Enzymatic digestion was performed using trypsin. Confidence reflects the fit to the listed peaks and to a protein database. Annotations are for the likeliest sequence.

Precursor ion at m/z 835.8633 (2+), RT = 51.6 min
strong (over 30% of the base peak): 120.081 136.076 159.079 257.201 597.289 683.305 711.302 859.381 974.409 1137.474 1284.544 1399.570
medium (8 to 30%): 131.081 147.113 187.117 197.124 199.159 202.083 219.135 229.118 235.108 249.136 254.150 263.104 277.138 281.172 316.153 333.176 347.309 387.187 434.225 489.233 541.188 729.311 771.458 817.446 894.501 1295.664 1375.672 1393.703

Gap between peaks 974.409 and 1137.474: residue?
Here the gap is 163.065, a match for tyrosine (Y) with its residue mass of 163.063.

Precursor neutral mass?
1669.712 Da [(m/z − 1.00728) × 2].

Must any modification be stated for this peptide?
The answer is no.

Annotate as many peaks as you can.
y1 at 147.113, y3 at 333.176, y4 at 434.225, y5 at 597.289, y7 at 859.381, y8 at 974.409, y9 at 1137.474, y10 at 1284.544, y11 at 1399.570, b2 at 159.079, b4 at 387.187, y3-NH3 at 316.153, b3-H2O at 254.150, a2 at 131.081, int(LD) at 229.118, int(DF-CO) at 235.108, int(DF) at 263.104, immonium F at 120.081, immonium Y at 136.076

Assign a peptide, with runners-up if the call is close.
ASLDFYDFDYTGEK
Confidence: 99%